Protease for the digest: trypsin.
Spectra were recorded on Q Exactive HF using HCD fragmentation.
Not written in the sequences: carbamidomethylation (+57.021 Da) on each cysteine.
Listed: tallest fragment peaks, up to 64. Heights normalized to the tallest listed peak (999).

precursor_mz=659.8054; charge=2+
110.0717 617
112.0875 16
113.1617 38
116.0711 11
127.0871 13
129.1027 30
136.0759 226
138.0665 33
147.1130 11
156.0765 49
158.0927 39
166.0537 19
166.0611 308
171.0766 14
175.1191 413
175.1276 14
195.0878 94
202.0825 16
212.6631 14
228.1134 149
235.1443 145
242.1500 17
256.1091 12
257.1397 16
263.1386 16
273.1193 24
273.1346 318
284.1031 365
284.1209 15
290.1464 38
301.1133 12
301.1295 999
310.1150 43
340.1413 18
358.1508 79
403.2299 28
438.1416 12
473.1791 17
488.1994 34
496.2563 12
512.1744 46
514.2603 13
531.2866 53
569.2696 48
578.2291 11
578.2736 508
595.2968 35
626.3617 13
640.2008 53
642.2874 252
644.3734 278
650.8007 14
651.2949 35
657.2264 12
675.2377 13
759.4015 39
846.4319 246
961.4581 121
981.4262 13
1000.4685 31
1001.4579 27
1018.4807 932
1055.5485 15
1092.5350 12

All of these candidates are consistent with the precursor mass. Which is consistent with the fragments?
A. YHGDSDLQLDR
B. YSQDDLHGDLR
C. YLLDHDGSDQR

A. Number of matched b and y ions: 14 for A, 3 for B and 2 for C.

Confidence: 0.99
Assigned peaks: 110.0717: immonium H, 112.0875: immonium R-NH3, 136.0759: immonium Y, 158.0927: y1-NH3, 175.1191: y1, 195.0878: int. HG, 242.1500: int. LQ, 273.1193: y2-NH3, 273.1346: a2, 290.1464: y2, 301.1295: b2, 310.1150: int. HGD, 340.1413: b3-H2O, 358.1508: b3, 403.2299: y3, 473.1791: b4, 514.2603: y4-NH3, 531.2866: y4, 569.2696: y10-H2O(2+), 578.2736: y10(2+), 626.3617: y5-H2O, 644.3734: y5, 650.8007: precursor-H2O(2+), 651.2949: precursor-NH3(2+), 657.2264: b6-H2O, 675.2377: b6, 759.4015: y6, 846.4319: y7, 961.4581: y8, 1000.4685: y9-H2O, 1001.4579: y9-NH3, 1018.4807: y9